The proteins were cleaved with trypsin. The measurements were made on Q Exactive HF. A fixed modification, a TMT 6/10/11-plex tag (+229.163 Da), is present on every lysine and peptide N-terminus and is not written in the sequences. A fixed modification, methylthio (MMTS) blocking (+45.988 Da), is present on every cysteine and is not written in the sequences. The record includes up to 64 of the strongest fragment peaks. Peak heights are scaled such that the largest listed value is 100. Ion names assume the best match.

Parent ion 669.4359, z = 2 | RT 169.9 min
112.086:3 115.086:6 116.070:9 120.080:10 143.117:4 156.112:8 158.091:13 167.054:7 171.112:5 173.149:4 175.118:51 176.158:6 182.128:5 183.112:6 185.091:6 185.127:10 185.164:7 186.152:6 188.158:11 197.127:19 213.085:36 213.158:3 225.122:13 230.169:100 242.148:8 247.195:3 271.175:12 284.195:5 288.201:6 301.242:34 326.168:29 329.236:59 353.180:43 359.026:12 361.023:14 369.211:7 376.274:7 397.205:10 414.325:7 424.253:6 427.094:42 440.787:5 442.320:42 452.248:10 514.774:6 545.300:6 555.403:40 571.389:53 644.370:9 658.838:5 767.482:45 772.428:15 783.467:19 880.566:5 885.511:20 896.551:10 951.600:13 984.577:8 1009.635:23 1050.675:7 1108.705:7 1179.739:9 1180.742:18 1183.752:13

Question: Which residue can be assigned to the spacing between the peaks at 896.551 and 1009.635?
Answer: The two peaks differ by 113.084; this matches leucine or isoleucine (L/I), residue mass 113.084.

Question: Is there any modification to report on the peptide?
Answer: Negative.

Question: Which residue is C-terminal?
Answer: R = arginine.

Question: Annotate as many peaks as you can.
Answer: 112.086 is imm R-NH3, 143.117 is internal AV-CO, 158.091 is y1-NH3, 171.112 is internal AV, 175.118 is y1, 185.091 is internal PD-CO, 185.127 is internal LA, 185.164 is internal VL-CO, 213.085 is internal PD, 213.158 is internal VL, 230.169 is cleaved tag, 271.175 is y2-NH3, 284.195 is internal LAV, 288.201 is y2, 301.242 is a1, 326.168 is internal LPD, 329.236 is b1, 397.205 is internal PDLA, 414.325 is a2, 442.320 is b2, 555.403 is b3, 571.389 is y5, 767.482 is b5, 783.467 is y7, 880.566 is b6, 896.551 is y8, 951.600 is b7, 1009.635 is y9, 1050.675 is b8

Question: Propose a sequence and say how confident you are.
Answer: VILPDLAVLR [near certain]

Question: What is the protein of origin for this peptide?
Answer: 1-phosphatidylinositol 4,5-bisphosphate phosphodiesterase beta-4 (Plcb4, Q9QW07, Rattus norvegicus), residues 762 to 771; the same sequence is also encoded elsewhere (other genes: 2).

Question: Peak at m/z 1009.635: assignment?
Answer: That's y9 at m/z 1009.635, in other words the last 9 residues (ILPDLAVLR), charge 1+.

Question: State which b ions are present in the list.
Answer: b1, b2, b3, b5, b6, b7 and b8.

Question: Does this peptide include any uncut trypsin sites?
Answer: Count: 0.